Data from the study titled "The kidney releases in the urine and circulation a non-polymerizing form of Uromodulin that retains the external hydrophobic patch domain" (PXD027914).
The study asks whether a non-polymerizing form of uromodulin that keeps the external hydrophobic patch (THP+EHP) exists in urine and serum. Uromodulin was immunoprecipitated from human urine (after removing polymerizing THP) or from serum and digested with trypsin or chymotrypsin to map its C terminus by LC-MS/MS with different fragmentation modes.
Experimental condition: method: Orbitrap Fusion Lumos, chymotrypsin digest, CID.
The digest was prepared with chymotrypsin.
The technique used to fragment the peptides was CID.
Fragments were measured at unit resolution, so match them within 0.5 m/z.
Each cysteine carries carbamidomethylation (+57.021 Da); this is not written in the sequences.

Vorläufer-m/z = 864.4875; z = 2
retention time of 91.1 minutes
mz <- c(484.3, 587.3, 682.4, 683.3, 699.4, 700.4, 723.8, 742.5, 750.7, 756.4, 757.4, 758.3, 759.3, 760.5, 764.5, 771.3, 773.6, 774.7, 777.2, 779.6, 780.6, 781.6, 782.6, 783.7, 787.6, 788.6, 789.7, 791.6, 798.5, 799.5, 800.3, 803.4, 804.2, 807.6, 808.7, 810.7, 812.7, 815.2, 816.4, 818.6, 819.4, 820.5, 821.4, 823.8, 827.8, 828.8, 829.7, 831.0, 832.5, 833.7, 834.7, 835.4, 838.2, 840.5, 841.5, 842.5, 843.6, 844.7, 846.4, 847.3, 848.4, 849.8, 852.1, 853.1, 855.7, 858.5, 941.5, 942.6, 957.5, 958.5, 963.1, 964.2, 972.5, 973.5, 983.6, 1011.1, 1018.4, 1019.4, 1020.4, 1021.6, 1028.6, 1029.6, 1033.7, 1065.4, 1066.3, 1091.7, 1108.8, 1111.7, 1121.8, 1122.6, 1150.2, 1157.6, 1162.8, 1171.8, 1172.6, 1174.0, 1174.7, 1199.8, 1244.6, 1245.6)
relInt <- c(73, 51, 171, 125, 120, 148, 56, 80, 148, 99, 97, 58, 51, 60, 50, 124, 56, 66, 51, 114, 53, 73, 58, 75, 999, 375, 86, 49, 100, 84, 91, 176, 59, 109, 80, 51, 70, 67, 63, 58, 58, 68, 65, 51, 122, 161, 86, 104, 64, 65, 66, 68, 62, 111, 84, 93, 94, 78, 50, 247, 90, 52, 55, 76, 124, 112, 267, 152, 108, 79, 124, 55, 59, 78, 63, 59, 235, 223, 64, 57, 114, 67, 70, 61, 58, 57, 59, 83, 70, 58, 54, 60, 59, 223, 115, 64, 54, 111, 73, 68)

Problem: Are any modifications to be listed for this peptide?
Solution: No modifications to list.

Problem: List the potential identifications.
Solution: KLEISEAVAPGTRFPL
Reliability: very high, 99%

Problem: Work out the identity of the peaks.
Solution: {"b4": 484.3, "b6-H2O": 682.4, "b6": 700.4, "y7": 787.6, "y7 M+1": 788.6, "y8-H2O": 840.5, "a8": 842.5, "prec-H2O++": 855.7, "y8": 858.5, "b9": 941.5, "b9 M+1": 942.6, "y9": 957.5, "y9 M+1": 958.5, "y10": 1028.6, "y10 M+1": 1029.6, "y11": 1157.6, "y12": 1244.6, "y12 M+1": 1245.6}

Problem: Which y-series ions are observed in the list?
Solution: y7, y8, y9, y10, y11 and y12.